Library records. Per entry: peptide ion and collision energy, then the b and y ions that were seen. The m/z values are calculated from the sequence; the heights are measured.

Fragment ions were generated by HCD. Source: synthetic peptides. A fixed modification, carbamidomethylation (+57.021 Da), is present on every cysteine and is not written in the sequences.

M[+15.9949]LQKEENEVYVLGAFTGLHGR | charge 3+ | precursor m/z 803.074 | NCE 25
> (175.119,51) (y1)
> (232.140,97) (y2)
> (261.127,39) (b2)
> (320.680,25) (y6(2+))
> (369.199,96) (y3)
> (389.185,74) (b3)
> (394.214,28) (y7(2+))
> (429.733,69) (y8(2+))
> (458.243,131) (y9(2+))
> (482.283,31) (y4)
> (509.729,400) (b8(2+))
> (514.785,235) (y10(2+))
> (539.305,180) (y5)
> (559.263,473) (b9(2+))
> (564.320,64) (y11(2+))
> (640.353,219) (y6)
> (640.795,810) (b10(2+))
> (645.851,99) (y12(2+))
> (690.329,406) (b11(2+))
> (746.871,127) (b12(2+))
> (775.365,178) (b6)
> (775.382,178) (b13(2+))
> (787.421,298) (y7)
> (810.901,40) (b14(2+))
> (858.458,197) (y8)
> (884.435,37) (b15(2+))
> (915.480,1000) (y9)
> (934.959,34) (b16(2+))
> (945.971,35) (y17(2+))
> (1010.018,33) (y18(2+))
> (1018.451,147) (b8)
> (1028.564,384) (y10)
> (1088.541,57) (b19(2+))
> (1117.519,272) (b9)
> (1127.632,125) (y11)
> (1280.583,109) (b10)
> (1290.695,98) (y12)
> (1379.651,77) (b11)

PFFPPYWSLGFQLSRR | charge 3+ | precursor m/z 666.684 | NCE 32
> (175.119,35) (y1)
> (245.128,282) (b2)
> (392.197,48) (b3)
> (489.250,13) (b4)
> (532.304,6) (y9(2+))
> (625.344,32) (y10(2+))
> (706.875,40) (y11(2+))
> (755.402,318) (y12(2+))
> (803.928,1000) (y13(2+))
> (863.485,6) (y7)
> (877.462,555) (y14(2+))
> (950.996,257) (y15(2+))
> (1063.601,5) (y9)

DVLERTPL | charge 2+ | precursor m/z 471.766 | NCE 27
> (132.102,4) (y1)
> (215.103,354) (b2)
> (229.155,163) (y2)
> (328.187,44) (b3)
> (330.202,20) (y3)
> (357.693,12) (b6(2+))
> (364.719,287) (y6(2+))
> (406.219,6) (b7(2+))
> (414.253,11) (y7(2+))
> (457.229,5) (b4)
> (486.303,106) (y4)
> (613.330,30) (b5)
> (615.346,412) (y5)
> (714.378,115) (b6)
> (728.430,1000) (y6)

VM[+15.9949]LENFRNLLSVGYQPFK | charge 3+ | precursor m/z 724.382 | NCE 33
> (147.113,236) (y1)
> (247.111,497) (b2)
> (294.181,130) (y2)
> (360.195,100) (b3)
> (391.234,1000) (y3)
> (510.750,305) (b8(2+))
> (567.292,145) (b9(2+))
> (682.356,90) (y5)
> (711.399,52) (y12(2+))
> (739.377,388) (y6)
> (745.395,44) (b13(2+))
> (784.933,77) (y13(2+))
> (838.446,196) (y7)
> (841.954,197) (y14(2+))
> (906.476,492) (y15(2+))
> (925.478,555) (y8)
> (963.018,890) (y16(2+))
> (1020.493,107) (b8)
> (1036.535,173) (y17(2+))
> (1038.562,133) (y9)
> (1133.577,70) (b9)